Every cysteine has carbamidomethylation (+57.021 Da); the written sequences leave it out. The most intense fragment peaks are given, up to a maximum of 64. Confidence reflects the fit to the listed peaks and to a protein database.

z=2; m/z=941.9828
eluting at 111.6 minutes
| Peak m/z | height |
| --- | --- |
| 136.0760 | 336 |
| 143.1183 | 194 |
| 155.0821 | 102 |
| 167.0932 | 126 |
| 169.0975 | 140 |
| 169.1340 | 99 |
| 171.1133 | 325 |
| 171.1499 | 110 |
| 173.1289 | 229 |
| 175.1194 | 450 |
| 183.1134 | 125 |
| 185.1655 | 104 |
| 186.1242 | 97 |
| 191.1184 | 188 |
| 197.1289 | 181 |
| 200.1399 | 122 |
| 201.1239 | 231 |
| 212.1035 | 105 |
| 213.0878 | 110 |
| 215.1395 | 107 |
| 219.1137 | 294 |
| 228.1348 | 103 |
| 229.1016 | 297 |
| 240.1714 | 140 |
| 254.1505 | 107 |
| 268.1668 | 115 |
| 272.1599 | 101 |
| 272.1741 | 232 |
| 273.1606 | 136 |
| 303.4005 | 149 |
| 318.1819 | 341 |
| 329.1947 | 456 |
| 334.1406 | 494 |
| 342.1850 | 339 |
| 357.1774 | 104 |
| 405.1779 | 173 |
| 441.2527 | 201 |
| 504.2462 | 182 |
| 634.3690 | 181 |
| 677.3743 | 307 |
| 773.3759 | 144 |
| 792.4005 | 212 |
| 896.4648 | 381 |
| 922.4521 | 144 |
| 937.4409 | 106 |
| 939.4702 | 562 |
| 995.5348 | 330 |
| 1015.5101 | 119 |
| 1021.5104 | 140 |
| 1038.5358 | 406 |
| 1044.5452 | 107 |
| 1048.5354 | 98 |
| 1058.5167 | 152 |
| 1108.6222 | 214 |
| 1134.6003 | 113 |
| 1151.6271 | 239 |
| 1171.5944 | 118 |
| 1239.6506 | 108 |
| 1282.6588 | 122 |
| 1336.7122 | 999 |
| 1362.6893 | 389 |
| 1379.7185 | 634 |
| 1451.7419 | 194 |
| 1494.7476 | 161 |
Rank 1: VAFADPMLVFDFSK[Carbamyl]PR
Confidence: 90%
Runners-up: n/a
Mods: carbamylation on K14
Bonds covered: 12 of 15
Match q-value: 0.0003
Precursor neutral mass: 1881.951 Da
Peak assignments: 143.1183 [a2]; 171.1133 [b2]; 175.1194 [y1]; 272.1741 [y2]; 318.1819 [b3]; 334.1406 [int(FAD)]; 342.1850 [int(PML)]; 405.1779 [int(AFAD)]; 441.2527 [int(PMLV)]; 504.2462 [b5]; 677.3743 [y5]; 792.4005 [y6]; 922.4521 [y7-NH3]; 939.4702 [y7]; 1021.5104 [y8-NH3]; 1038.5358 [y8]; 1134.6003 [y9-NH3]; 1151.6271 [y9]; 1282.6588 [y10]; 1362.6893 [y11-NH3]; 1379.7185 [y11]; 1494.7476 [y12]

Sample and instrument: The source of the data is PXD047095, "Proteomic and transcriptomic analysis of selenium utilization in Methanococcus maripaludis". Origin (species): Methanococcus maripaludis. Experimental condition: strain: JJ (DSM 2067); genome: CP026606; material: cells; medium: McSe medium. Digestion was done with trypsin. The mass spectrometer used was Q Exactive, with HCD as the fragmentation method.